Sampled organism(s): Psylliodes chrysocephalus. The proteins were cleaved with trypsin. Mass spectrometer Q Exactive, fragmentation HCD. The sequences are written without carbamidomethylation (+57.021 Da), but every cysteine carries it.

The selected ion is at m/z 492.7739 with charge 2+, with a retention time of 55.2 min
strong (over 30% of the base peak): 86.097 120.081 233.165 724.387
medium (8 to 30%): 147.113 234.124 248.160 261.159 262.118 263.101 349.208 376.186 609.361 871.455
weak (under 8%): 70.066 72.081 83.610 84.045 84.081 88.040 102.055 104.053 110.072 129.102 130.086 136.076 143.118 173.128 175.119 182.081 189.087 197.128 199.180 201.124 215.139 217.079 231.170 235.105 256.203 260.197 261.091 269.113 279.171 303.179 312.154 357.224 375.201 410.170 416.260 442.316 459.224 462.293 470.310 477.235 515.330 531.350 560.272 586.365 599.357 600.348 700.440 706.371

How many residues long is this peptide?
Number of residues: 8.

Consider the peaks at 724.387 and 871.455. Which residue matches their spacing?
The two peaks differ by 147.068; this matches phenylalanine (F), residue mass 147.068.

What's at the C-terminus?
K = lysine.

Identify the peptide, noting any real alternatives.
* LFDFITTK - 99%

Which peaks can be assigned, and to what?
- 84.081: K-NH3 immonium
- 86.097: L/I immonium
- 88.040: D immonium
- 120.081: F immonium
- 129.102: y1-H2O
- 130.086: y1-NH3
- 147.113: y1
- 197.128: int IT-H2O
- 215.139: int IT
- 233.165: a2
- 248.160: y2
- 261.159: b2
- 263.101: int FD
- 349.208: y3
- 376.186: b3
- 410.170: int FDF
- 462.293: y4
- 477.235: int DFIT
- 609.361: y5
- 706.371: y6-H2O
- 724.387: y6
- 871.455: y7

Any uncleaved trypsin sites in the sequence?
None present.

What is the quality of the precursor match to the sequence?
By calculation the m/z is 492.7737, which means an error of +0.5 ppm.